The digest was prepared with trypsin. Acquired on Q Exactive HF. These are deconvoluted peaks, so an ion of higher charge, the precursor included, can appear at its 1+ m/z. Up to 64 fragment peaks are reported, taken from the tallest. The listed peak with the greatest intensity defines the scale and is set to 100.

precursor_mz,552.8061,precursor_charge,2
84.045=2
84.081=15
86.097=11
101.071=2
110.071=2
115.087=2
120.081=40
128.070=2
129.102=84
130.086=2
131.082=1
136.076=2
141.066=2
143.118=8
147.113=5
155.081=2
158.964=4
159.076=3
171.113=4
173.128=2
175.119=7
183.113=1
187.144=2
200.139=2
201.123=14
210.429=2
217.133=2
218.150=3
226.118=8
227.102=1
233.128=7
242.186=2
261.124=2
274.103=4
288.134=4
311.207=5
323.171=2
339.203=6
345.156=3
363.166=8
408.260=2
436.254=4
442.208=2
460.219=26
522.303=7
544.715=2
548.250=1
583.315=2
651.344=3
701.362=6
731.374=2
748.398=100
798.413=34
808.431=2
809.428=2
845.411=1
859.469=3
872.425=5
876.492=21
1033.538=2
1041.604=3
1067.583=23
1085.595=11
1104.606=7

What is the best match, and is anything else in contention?
DIKPEFSIR (prob. 0.99)

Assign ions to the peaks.
175.119  y1
522.303  y4
651.344  y5
748.398  y6
876.492  y7
731.374  y6-NH3
859.469  y7-NH3
339.203  b3-H2O
436.254  b4-H2O
201.123  a2
1104.606  precursor
84.045  immonium E-H2O
84.081  immonium K-NH3
86.097  immonium L/I
120.081  immonium F